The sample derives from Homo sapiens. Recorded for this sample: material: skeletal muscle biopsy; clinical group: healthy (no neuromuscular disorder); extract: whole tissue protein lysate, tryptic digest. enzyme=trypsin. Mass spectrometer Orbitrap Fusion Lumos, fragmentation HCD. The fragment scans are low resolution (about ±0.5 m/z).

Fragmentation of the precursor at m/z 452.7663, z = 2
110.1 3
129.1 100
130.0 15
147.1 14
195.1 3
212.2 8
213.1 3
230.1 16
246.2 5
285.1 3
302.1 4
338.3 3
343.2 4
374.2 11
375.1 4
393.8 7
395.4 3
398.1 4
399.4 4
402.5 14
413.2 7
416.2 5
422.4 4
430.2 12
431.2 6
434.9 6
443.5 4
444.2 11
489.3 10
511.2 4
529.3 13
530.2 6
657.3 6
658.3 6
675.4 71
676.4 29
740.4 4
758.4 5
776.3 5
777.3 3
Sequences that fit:
1. TKWDKVK (confidence 99%)
PTMs: none; Share of listed intensity explained: 70%; Bond coverage: 6 of 6; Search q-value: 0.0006; Protein match: Alpha-actinin-2 (ACTN2, P35609); Position in protein: 609-615; Organism: Homo sapiens; Measured neutral mass: 903.518 Da
Matched peaks: {"y1-18": 129.1, "y5": 675.4, "y5 13C": 676.4, "b2": 230.1, "y6^2+": 402.5, "y1": 147.1, "y3": 374.2, "y4": 489.3, "b2-18": 212.2, "y5-18": 657.3, "b6": 758.4, "y2": 246.2, "b3": 416.2, "y3 13C": 375.1, "b6-18": 740.4, "b3-18": 398.1, "y5^2+": 338.3}